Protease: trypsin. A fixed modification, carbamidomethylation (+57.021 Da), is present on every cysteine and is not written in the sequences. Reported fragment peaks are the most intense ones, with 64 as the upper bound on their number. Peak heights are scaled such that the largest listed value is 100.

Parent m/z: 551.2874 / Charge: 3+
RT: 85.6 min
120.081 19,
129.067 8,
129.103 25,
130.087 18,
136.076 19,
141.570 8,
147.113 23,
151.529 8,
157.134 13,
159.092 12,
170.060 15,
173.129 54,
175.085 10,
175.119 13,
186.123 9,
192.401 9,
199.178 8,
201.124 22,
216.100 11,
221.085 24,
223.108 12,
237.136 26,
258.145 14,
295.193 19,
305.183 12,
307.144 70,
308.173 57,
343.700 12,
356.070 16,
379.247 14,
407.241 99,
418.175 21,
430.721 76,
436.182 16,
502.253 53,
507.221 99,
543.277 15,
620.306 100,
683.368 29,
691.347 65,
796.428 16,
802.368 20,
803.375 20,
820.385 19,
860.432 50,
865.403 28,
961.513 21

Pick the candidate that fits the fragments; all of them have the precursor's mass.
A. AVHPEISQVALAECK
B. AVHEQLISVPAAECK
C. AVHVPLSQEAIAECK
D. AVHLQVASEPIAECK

Answer: C, AVHVPLSQEAIAECK. Per candidate, the matched b and y ions number 8 for A, 5 for B, 10 for C and 6 for D.

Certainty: high
Peak labels: y_5 (620.306); y_4 (507.221); b_4 (407.241); y_2 (307.144); y_6 (691.347); b_3 (308.173); int. LS-CO (173.129); int. VH (237.136); y_1-H2O (129.103); y_1 (147.113); int. LS (201.124); y_3-H2O (418.175); b_9 (961.513); y_7-H2O isotope (803.375); y_7-H2O (802.368); y_7 (820.385); y_1-NH3 (130.087); y_3 (436.182); a_4 (379.247); b_7-H2O++ (343.700); int. SQ (216.100)